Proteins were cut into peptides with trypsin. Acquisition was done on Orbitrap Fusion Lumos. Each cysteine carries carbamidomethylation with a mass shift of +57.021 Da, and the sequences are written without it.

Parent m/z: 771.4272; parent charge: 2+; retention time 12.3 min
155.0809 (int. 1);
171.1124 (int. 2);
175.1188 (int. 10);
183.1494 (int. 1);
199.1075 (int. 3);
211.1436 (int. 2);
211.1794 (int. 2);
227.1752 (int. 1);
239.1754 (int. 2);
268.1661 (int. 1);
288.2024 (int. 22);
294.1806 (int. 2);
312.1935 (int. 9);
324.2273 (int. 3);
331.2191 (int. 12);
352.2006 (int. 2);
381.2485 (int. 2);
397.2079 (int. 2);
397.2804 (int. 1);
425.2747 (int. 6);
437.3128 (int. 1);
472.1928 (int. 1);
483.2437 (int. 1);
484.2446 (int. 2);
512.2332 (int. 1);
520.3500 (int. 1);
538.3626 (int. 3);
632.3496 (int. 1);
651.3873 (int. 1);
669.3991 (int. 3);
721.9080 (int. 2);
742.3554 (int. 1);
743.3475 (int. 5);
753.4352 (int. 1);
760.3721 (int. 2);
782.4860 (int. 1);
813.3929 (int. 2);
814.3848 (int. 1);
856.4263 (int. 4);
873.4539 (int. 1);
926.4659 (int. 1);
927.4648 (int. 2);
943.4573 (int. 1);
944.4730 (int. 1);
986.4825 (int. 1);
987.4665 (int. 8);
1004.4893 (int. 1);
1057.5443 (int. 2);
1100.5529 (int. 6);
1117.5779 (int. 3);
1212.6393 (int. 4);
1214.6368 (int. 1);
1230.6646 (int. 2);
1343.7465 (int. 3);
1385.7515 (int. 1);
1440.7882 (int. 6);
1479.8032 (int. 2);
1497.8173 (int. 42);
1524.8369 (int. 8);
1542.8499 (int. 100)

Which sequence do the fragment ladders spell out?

Precursor m/z = 771.4272, charge = 2+, neutral mass = 1540.840 Da.

y ions read from the C-terminal end; the starting point is water plus a proton (19.018):
y1 175.1188: +156.1010 = R
y2 331.2191: +156.1003 = R
y ion 760.3721: +429.1530 = a gap, not read here
y ion 873.4539: +113.0818 = L/I
y ion 1004.4893: +131.0354 = M
y ion 1117.5779: +113.0886 = L/I
y ion 1230.6646: +113.0867 = L/I
y ion 1343.7465: +113.0819 = L/I
y ion 1440.7882: +97.0417 = P
Remainder from the last y ion to MH+: 101.06 = T

b ladder, starting at 1.007 for a proton, read from the N-terminus:
b2 199.1075: +198.1002 = a gap consistent with P + T
b3 312.1935: +113.0860 = L/I
b4 425.2747: +113.0812 = L/I
b5 538.3626: +113.0879 = L/I
b6 669.3991: +131.0365 = M
b7 782.4860: +113.0869 = L/I

These steps get as far as TPLLLML[gap 429.1530]RR, leaving the gaps open. Each L may be isoleucine.

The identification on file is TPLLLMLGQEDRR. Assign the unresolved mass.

Gap 429.1530 -> GQED (429.150)
Whole peptide: calculated 1540.840 Da, measured 1540.840.

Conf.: confident, 99%
Interpreted peaks: a2 = 171.1124; y1 = 175.1188; b2 = 199.1075; b3-H2O = 294.1806; b3 = 312.1935; internal-PLL = 324.2273; y2 = 331.2191; a4 = 397.2804; b4 = 425.2747; internal-PLLL = 437.3128; b5-H2O = 520.3500; b5 = 538.3626; b6-H2O = 651.3873; b6 = 669.3991; y6-H2O = 742.3554; y6-NH3 = 743.3475; y6 = 760.3721; b7 = 782.4860; y7-NH3 = 856.4263; y7 = 873.4539; y8-H2O = 986.4825; y8-NH3 = 987.4665; y8 = 1004.4893; y9-NH3 = 1100.5529; y9 = 1117.5779; y10-H2O = 1212.6393; y10 = 1230.6646; y11 = 1343.7465; y12 = 1440.7882